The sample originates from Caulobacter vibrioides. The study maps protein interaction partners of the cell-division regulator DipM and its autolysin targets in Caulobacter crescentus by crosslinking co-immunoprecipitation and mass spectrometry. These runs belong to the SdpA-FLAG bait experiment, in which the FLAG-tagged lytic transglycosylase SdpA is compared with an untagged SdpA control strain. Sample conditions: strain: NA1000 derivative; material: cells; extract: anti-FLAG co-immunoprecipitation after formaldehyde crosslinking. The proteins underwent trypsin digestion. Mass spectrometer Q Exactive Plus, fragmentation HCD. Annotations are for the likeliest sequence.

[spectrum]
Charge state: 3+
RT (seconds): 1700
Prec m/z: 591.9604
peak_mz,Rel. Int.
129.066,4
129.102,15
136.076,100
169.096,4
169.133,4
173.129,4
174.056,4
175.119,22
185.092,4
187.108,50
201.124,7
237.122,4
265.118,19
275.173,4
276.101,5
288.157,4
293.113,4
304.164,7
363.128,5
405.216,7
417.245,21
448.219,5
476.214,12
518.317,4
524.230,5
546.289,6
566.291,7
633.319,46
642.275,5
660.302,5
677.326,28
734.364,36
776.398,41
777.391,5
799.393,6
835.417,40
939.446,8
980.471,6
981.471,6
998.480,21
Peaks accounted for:
  175.119 y1
  304.164 y2
  417.245 y3
  546.289 y4
  633.319 y5
  734.364 y6
  835.417 y7
  998.480 y8
  448.219 b4
  677.326 b6
  776.398 b7
  980.471 y8-18
  169.096 b2-17
  660.302 b6-17
  237.122 int(YT-28)
  265.118 int(YT)
  136.076 immonium Y
  981.471 y8-18 iso1
Peptide call: KGFDTQVYTTSEIER (99%)
Explained intensity: 71% | Backbone bonds with an ion: 10 of 14 | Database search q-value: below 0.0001 | Protein match: 3-isopropylmalate dehydrogenase (leuB, Q9ABN3) | Protein's organism: Caulobacter vibrioides